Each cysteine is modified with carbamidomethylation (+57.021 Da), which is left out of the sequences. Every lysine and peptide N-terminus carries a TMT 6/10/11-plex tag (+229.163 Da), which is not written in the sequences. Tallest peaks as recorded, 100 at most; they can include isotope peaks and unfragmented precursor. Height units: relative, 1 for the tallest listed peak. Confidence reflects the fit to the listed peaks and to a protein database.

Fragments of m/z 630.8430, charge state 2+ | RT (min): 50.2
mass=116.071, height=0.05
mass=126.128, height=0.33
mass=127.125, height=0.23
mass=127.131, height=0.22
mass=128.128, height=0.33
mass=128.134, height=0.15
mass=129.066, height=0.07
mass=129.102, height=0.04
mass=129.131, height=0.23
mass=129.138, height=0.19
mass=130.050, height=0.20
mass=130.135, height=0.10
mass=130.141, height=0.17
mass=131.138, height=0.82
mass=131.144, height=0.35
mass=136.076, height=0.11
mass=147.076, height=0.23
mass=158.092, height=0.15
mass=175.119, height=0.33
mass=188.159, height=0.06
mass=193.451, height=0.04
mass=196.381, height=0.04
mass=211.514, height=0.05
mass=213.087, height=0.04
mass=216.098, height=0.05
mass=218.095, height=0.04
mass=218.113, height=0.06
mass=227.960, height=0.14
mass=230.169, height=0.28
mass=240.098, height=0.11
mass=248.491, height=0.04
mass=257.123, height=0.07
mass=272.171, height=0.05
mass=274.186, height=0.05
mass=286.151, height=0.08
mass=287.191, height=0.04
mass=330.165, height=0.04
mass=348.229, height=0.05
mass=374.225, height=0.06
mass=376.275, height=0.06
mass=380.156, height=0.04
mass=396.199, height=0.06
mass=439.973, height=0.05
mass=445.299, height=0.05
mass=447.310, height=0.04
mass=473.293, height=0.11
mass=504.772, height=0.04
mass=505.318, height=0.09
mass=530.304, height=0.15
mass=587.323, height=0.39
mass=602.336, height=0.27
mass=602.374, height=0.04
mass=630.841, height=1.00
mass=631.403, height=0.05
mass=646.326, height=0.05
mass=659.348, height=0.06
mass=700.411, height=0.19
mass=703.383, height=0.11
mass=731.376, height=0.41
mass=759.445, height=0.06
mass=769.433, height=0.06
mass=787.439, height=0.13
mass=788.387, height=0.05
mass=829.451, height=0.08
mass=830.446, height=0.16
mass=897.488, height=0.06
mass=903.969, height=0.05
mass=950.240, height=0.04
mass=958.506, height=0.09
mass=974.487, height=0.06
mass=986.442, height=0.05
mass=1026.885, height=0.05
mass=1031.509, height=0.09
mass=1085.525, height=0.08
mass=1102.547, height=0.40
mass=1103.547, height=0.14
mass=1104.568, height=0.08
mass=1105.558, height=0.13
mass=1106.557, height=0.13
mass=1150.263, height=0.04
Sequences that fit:
* GSVEEVQQR (confidence 99%)
Calculated mass: 1259.6673 Da | Precursor error: +3.3 ppm | Intensity explained: 60% | Backbone bonds with an ion: 8 of 8 | Source protein: Tiggrin (Tig, Q9VMD9) | Position in protein: 581-589 | Taxon: Drosophila melanogaster | Stretches of unproven order: none
Fragment matches: 126.128 -> reporter, 127.125 -> reporter, 127.131 -> reporter, 128.128 -> reporter, 128.134 -> reporter, 129.131 -> reporter, 129.138 -> reporter, 130.135 -> reporter, 130.141 -> reporter, 131.138 -> reporter, 131.144 -> reporter, 158.092 -> y1-17, 175.119 -> y1, 230.169 -> intact tag, 286.151 -> y2-17, 287.191 -> b1, 374.225 -> b2, 445.299 -> a3, 473.293 -> b3, 530.304 -> y4, 602.336 -> b4, 630.841 -> parent^2, 659.348 -> y5, 703.383 -> a5, 731.376 -> b5, 788.387 -> y6, 830.446 -> b6, 958.506 -> b7, 974.487 -> y8

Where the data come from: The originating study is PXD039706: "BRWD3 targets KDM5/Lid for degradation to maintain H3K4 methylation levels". Derived from Drosophila melanogaster. The sample: material: embryos; time: 18-24 h after egg laying; extract: anti-HA immunoprecipitation; mixed conditions: BRWD3-HA IP and Oregon-R control IP, 3 replicates each. Proteins were proteolysed with trypsin. Data were collected with HCD fragmentation on Orbitrap Fusion.